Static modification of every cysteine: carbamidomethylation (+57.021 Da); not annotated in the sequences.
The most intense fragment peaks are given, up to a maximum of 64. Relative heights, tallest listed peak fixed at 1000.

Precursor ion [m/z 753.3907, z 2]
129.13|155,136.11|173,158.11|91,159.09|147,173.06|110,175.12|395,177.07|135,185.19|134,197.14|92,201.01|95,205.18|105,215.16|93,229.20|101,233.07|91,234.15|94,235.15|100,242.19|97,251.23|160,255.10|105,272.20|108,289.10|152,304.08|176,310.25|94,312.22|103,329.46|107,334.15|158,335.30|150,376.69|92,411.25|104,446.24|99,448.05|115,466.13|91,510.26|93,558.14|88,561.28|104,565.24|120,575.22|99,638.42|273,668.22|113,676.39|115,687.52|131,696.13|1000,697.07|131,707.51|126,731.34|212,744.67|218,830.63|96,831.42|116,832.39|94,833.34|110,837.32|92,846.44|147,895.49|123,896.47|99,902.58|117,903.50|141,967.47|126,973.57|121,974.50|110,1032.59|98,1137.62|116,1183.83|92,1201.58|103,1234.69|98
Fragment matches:
175.12  y1 +R
446.24  y4 +SLA
575.22  y5 +E
676.39  y6 +T
846.44  y8 +AV
1234.69  y12
696.13  y13++ +R
272.20  b2 +DR
561.28  b5 +GMT
731.34  b7 +VA
158.11  y1-NH3
229.20  y2-NH3
255.10  b2-NH3
312.22  b3-NH3
744.67  precursor-H2O++
Candidate sequences:
* DRGMTVAVTESLAR (0.99)
Modifications: none
Molecular formula: C61H108N20O22S
Calculated monoisotopic mass: 1504.7668 Da
Bond coverage: 9 of 13
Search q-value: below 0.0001
From protein: Threonine synthase (thrC, A0R220)
Species: Mycolicibacterium smegmatis
Observed mass: 1504.767 Da
Residues whose order the peaks leave open: G3-T5, S11-A13

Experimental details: The biological material was derived from Mycolicibacterium smegmatis. Recorded for this sample: material: whole cells; medium: Middlebrook 7H9; time: mid-exponential phase (OD600 0.8); genotype: wild type. For digestion, trypsin was used. Recorded on Orbitrap Fusion. Fragment masses are of low resolution, good to about 0.5 m/z.